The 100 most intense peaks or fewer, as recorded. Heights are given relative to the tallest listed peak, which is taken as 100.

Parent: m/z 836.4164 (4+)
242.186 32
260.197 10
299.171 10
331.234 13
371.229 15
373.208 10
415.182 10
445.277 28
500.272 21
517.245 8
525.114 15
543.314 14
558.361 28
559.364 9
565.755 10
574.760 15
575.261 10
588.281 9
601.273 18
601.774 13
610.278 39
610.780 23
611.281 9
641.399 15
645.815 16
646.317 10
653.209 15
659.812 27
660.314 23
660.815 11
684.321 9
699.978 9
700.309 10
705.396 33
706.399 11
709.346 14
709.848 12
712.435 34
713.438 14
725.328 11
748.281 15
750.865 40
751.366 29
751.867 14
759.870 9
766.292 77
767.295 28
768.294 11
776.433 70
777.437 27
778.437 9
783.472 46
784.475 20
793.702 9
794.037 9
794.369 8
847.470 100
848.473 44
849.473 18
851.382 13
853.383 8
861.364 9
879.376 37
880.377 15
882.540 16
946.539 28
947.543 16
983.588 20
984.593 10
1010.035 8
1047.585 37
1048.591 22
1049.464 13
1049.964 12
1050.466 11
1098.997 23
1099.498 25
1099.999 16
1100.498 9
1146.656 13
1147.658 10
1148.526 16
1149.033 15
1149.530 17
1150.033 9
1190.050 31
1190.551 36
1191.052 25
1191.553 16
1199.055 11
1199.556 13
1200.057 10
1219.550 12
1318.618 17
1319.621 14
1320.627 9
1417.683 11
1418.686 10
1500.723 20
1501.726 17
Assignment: LKEEC(triox)DIPIFHDDQHGTAVVTVAAM(ox)INALK 85%
Modifications: trioxidation on C5 and oxidation on M25 | Chemical formula: C144H232N38O49S2 | Mass error: +2.8 ppm | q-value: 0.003 | Protein match: Malic protein NAD-binding protein (Cthe_0344, A3DCA3) | Taxon: Acetivibrio thermocellus | Neutral mass: 3341.636 Da
Annotation: 260.197 -> y2, 331.234 -> y3, 445.277 -> y4, 558.361 -> y5, 705.396 -> y6, 776.433 -> y7, 847.470 -> y8, 946.539 -> y9, 1047.585 -> y10, 1146.656 -> y11, 242.186 -> b2, 371.229 -> b3, 500.272 -> b4, 766.292 -> b6, 879.376 -> b7, 1049.464 -> b18²⁺, 699.978 -> b18³⁺, 1098.997 -> b19²⁺, 1148.526 -> b20²⁺, 1199.055 -> b21²⁺, 641.399 -> y6-CH4SO, 712.435 -> y7-CH4SO, 783.472 -> y8-CH4SO, 882.540 -> y9-CH4SO, 983.588 -> y10-CH4SO, 748.281 -> b6-H2O, 861.364 -> b7-H2O, 1219.550 -> b10-NH3, 610.278 -> b10-NH3²⁺, 1190.050 -> b21-H2O²⁺, 851.382 -> a7, 299.171 -> INA internal, 525.114 -> EEC(triox)D internal, 725.328 -> PIFHDD internal, 559.364 -> y5 iso1, 610.780 -> b10-NH3²⁺ iso1, 611.281 -> b10-NH3²⁺ iso2, 700.309 -> b18³⁺ iso1, 706.399 -> y6 iso1, 713.438 -> y7-CH4SO iso1, 767.295 -> b6 iso1, 768.294 -> b6 iso2, 777.437 -> y7 iso1, 778.437 -> y7 iso2, 784.475 -> y8-CH4SO iso1, 848.473 -> y8 iso1, 849.473 -> y8 iso2, 880.377 -> b7 iso1, 947.543 -> y9 iso1, 984.593 -> y10-CH4SO iso1, 1048.591 -> y10 iso1, 1049.964 -> b18²⁺ iso1, 1050.466 -> b18²⁺ iso2, 1099.498 -> b19²⁺ iso1, 1099.999 -> b19²⁺ iso2, 1100.498 -> b19²⁺ iso3, 1147.658 -> y11 iso1, 1149.033 -> b20²⁺ iso1, 1149.530 -> b20²⁺ iso2, 1150.033 -> b20²⁺ iso3, 1190.551 -> b21-H2O²⁺ iso1, 1191.052 -> b21-H2O²⁺ iso2, 1191.553 -> b21-H2O²⁺ iso3, 1199.556 -> b21²⁺ iso1, 1200.057 -> b21²⁺ iso2

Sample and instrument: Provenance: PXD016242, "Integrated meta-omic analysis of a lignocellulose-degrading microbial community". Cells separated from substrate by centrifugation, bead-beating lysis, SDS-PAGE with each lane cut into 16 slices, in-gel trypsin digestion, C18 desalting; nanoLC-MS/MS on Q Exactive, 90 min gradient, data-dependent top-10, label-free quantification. The protein sample was treated with trypsin for digestion. Spectra from Q Exactive, fragmentation method HCD.